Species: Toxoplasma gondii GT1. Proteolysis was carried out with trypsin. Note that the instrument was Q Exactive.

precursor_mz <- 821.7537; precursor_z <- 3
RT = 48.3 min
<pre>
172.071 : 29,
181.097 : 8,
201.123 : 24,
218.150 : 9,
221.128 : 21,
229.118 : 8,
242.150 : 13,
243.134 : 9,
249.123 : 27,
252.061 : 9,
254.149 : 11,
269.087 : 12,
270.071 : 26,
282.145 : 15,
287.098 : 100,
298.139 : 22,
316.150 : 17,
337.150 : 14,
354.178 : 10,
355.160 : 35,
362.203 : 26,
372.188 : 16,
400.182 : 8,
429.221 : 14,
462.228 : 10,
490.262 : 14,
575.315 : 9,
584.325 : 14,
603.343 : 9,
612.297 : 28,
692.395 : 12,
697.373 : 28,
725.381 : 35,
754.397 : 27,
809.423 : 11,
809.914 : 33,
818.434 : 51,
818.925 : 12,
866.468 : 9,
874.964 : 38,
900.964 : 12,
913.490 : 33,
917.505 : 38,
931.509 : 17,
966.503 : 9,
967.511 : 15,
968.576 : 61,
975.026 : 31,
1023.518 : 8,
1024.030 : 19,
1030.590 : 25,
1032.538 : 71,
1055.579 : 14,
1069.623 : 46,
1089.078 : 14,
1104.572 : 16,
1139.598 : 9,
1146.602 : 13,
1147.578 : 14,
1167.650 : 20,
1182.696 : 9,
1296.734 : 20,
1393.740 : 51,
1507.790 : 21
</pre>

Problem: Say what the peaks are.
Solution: y2 = 218.15, y4 = 362.20, y5 = 490.26, y6 = 603.34, y8 = 818.43, y9 = 917.51, y10 = 1030.59, y11 = 1167.65, y11++ = 584.33, y13 = 1393.74, y13++ = 697.37, y14 = 1507.79, y14++ = 754.40, y16++ = 874.96, y17++ = 931.51, y18++ = 975.03, y19++ = 1032.54, y20++ = 1089.08, y21++ = 1146.60, b2 = 172.07, b3 = 287.10, b4 = 400.18, y2-NH3 = 201.12, y15-H2O++ = 809.42, y15-NH3++ = 809.91, y18-NH3++ = 966.50, y19-NH3++ = 1024.03, b3-H2O = 269.09, b3-NH3 = 270.07, a4 = 372.19, int(DI) = 229.12, int(LQ) = 242.15, int(IDS-H2O) = 298.14, int(IDS) = 316.15

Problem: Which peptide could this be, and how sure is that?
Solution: GNDIDSLLQNPEHLVNTLQGSAK, very strong

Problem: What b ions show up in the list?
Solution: b2, b3 and b4.